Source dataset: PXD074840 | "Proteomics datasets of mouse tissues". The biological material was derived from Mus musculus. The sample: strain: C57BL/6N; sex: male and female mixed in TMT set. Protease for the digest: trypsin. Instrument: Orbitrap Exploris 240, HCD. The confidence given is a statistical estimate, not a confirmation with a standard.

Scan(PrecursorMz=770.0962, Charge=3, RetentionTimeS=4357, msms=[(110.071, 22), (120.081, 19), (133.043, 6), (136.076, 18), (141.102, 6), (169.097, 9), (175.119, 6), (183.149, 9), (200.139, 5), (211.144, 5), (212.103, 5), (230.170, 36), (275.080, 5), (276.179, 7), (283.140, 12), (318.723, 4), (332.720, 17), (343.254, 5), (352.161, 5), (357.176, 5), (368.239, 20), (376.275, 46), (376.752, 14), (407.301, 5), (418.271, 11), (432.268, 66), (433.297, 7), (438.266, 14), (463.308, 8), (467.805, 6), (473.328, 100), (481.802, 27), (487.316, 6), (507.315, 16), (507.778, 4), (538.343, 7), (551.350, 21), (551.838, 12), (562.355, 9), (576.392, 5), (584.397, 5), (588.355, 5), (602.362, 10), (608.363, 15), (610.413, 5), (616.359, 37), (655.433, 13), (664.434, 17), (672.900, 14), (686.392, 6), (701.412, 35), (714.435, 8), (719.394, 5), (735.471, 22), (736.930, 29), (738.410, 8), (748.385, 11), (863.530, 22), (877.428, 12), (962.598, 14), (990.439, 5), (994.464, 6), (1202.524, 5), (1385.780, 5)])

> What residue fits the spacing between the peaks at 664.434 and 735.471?
The match is alanine (A): gap 71.037, residue mass 71.037.

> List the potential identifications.
1. [+229.1629]-AHLLAQVIENLEC[+57.0215]DPK[+229.1629], 0.99

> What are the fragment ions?
110.071 = immonium H, 133.043 = immonium C(cam), 230.170 = cleaved tag, 276.179 = b3++, 332.720 = b4++, 357.176 = int. IEN, 368.239 = b5++, 376.275 = y1, 432.268 = b6++, 438.266 = b2, 473.328 = y2, 481.802 = b7++, 538.343 = b8++, 551.350 = b3, 588.355 = y3, 664.434 = b4, 735.471 = b5, 748.385 = y4, 863.530 = b6, 877.428 = y5, 962.598 = b7

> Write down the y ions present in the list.
y1, y2, y3, y4 and y5.

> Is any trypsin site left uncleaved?
No.